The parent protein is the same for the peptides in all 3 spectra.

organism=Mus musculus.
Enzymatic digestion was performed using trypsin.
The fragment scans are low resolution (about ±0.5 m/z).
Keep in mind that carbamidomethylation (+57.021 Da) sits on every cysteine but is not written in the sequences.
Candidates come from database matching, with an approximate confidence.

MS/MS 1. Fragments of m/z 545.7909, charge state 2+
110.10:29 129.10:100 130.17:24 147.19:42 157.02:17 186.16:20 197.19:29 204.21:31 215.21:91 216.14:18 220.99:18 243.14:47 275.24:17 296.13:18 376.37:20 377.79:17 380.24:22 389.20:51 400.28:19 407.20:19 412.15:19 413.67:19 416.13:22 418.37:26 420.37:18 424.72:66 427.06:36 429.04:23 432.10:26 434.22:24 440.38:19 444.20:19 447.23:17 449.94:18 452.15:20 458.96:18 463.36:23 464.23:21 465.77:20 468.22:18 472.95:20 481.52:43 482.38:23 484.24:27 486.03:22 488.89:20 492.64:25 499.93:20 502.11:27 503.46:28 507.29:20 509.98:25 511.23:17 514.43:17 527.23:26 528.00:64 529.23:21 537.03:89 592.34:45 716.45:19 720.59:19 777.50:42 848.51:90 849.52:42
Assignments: [(147.19, "y(1)+"), (204.21, "y(2)+"), (275.24, "y(3)+"), (376.37, "y(4)+"), (463.36, "y(5)+"), (592.34, "y(6)+"), (720.59, "y(7)+"), (777.50, "y(8)+"), (389.20, "y(8)++"), (848.51, "y(9)+"), (424.72, "y(9)++"), (481.52, "y(10)++"), (243.14, "b(2)+"), (129.10, "y(1)-H2O+"), (186.16, "y(2)-H2O+"), (296.13, "b(3)-H2O+"), (215.21, "a(2)+"), (537.03, "precursor-H2O++"), (849.52, "y(9)+ isotope")]
Candidates:
#1 ELAGKESTAGK (prob. 0.99)

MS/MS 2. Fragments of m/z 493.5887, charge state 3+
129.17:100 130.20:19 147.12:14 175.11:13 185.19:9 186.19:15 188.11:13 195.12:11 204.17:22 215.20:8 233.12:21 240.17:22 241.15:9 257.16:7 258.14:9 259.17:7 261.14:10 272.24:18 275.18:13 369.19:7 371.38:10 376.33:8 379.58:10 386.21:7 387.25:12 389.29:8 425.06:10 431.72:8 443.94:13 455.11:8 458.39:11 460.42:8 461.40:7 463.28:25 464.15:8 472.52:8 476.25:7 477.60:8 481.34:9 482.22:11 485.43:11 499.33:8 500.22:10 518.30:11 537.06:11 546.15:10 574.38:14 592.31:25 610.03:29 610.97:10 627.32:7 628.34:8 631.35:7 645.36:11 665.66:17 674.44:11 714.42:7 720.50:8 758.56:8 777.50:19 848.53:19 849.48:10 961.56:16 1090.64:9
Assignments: [(147.12, "y(1)+"), (204.17, "y(2)+"), (275.18, "y(3)+"), (376.33, "y(4)+"), (463.28, "y(5)+"), (592.31, "y(6)+"), (720.50, "y(7)+"), (777.50, "y(8)+"), (848.53, "y(9)+"), (425.06, "y(9)++"), (961.56, "y(10)+"), (481.34, "y(10)++"), (1090.64, "y(11)+"), (546.15, "y(11)++"), (610.03, "y(12)++"), (674.44, "y(13)++"), (261.14, "b(2)+"), (195.12, "b(3)++"), (518.30, "b(4)+"), (631.35, "b(5)+"), (129.17, "y(1)-H2O+"), (186.19, "y(2)-H2O+"), (257.16, "y(3)-H2O+"), (258.14, "y(3)-NH3+"), (472.52, "y(10)-H2O++"), (500.22, "b(4)-H2O+"), (371.38, "b(7)-H2O++"), (233.12, "a(2)+"), (464.15, "y(5)+ isotope"), (849.48, "y(9)+ isotope")]
Candidates:
#1 MEKELAGKESTAGK (prob. 0.99)

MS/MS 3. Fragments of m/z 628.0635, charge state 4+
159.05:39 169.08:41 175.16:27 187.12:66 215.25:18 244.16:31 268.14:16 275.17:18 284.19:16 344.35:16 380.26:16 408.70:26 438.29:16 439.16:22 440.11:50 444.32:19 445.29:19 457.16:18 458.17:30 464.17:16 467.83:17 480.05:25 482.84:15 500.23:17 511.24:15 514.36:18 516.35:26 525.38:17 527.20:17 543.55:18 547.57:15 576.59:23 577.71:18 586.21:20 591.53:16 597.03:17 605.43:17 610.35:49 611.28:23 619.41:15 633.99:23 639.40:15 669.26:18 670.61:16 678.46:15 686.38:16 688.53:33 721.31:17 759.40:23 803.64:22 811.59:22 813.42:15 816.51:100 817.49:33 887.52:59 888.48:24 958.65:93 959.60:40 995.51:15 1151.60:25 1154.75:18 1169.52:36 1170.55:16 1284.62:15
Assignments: [(275.17, "y(2)+"), (516.35, "y(5)+"), (688.53, "y(7)+"), (759.40, "y(8)+"), (816.51, "y(9)+"), (887.52, "y(10)+"), (444.32, "y(10)++"), (958.65, "y(11)+"), (480.05, "y(11)++"), (1154.75, "y(13)+"), (187.12, "b(2)+"), (500.23, "b(9)++"), (678.46, "b(12)++"), (169.08, "b(2)-H2O+"), (458.17, "b(5)-H2O+"), (159.05, "Imm-W"), (817.49, "y(9)+ isotope"), (888.48, "y(10)+ isotope"), (959.60, "y(11)+ isotope")]
Candidates:
#1 ADSSDWTHVLQDPVAAGAGDAGLKK (prob. 0.99)

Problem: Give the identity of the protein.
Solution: Junctional sarcoplasmic reticulum protein 1 (Jsrp1, Q3MI48).

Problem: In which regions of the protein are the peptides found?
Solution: ADSSDWTHVLQDPVAAGAGDAGLKK (45-69), MEKELAGKESTAGK (70-83), ELAGKESTAGK (73-83).

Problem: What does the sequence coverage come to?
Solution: The peptides include 39 of the 332 residues of the protein (12%).